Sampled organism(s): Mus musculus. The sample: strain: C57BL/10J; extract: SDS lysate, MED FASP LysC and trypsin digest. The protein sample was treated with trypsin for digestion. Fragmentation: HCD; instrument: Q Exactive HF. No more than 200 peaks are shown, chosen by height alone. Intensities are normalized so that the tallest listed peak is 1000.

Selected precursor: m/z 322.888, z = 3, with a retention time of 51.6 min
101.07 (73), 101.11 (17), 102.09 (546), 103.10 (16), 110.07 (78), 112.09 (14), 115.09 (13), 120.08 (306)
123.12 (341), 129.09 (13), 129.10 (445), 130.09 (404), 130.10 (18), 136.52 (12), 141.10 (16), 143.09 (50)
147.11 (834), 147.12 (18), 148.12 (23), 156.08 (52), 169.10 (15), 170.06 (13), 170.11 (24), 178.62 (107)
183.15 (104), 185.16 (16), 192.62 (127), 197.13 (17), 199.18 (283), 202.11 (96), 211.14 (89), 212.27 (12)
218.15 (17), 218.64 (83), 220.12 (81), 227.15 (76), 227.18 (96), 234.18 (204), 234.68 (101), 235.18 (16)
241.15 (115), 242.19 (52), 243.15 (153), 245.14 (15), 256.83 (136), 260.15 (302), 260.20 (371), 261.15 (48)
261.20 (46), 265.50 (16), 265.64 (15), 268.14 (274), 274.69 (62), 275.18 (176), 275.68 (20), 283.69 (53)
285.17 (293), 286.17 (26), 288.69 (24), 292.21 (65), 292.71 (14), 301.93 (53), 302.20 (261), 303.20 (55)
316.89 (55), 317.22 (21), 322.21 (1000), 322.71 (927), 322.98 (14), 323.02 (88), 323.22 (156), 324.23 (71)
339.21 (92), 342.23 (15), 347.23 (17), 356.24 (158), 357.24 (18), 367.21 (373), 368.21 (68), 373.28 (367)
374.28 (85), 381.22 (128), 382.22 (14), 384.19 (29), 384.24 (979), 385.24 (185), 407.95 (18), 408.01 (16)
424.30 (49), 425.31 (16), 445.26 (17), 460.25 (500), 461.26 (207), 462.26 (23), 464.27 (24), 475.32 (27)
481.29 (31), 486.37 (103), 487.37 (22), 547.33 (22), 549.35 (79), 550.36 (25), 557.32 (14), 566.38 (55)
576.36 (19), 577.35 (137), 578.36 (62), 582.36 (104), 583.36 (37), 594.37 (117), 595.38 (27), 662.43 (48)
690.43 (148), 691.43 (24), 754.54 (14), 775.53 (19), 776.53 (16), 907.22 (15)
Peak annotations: 147.11 = y1, 260.20 = y2, 373.28 = y3, 486.37 = y4, 292.21 = y5^2, 285.17 = b2, 143.09 = b2^2, 384.24 = b3, 192.62 = b3^2, 481.29 = b4, 241.15 = b4^2, 594.37 = b5, 129.10 = y1-H2O, 130.09 = y1-NH3, 242.19 = y2-H2O, 268.14 = b2-NH3, 367.21 = b3-NH3, 464.27 = b4-NH3, 576.36 = b5-H2O, 577.35 = b5-NH3, 288.69 = b5-H2O^2, 690.43 = b6-NH3, 101.07 = a1, 356.24 = a3, 566.38 = a5, 316.89 = parent-H2O^3, 183.15 = internal PI-CO, 197.13 = internal VP, 199.18 = internal IL-CO, 211.14 = internal PI, 227.18 = internal IL, 324.23 = internal PIL, 101.11 = K immonium, 112.09 = R-NH3 immonium, 130.10 = y1-H2O 13C, 148.12 = y1 13C, 261.20 = y2 13C, 286.17 = b2 13C, 292.71 = y5^2 13C, 317.22 = parent-H2O^3 13C, 357.24 = a3 13C, 368.21 = b3-NH3 13C, 374.28 = y3 13C, 385.24 = b3 13C, 487.37 = y4 13C, 595.38 = b5 13C, 691.43 = b6-NH3 13C
Top candidate: QRVPILLK
Confidence: 99%
Chemical formula: C45H83N13O10 | Share of listed intensity explained: 48% | Source protein: Eukaryotic translation initiation factor 4 gamma 3 (Eif4g3, Q80XI3) | Residues: 1485-1492